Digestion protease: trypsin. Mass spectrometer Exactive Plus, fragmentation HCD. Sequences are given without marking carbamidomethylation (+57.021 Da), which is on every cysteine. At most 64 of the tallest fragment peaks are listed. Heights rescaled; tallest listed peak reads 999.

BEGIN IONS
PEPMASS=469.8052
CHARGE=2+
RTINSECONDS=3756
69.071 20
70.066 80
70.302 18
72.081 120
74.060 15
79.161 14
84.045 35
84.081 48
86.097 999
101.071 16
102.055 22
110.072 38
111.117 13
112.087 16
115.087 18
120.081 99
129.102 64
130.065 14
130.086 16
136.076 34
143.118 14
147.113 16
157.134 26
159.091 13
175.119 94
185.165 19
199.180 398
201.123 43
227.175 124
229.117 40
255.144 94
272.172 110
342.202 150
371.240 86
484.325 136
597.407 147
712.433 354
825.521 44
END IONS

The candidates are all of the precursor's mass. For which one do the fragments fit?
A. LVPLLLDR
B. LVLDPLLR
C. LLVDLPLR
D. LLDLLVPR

D, sequence LLDLLVPR. b and y ions with a match: 2 for A, 2 for B, 4 for C and 9 for D.

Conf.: 99%
Ions assigned: 70.066: P immonium, 72.081: V immonium, 86.097: L/I immonium, 112.087: R-NH3 immonium, 175.119: y1, 199.180: a2, 201.123: internal LD-CO, 227.175: b2, 229.117: internal LD, 255.144: y2-NH3, 272.172: y2, 342.202: b3, 371.240: y3, 484.325: y4, 597.407: y5, 712.433: y6, 825.521: y7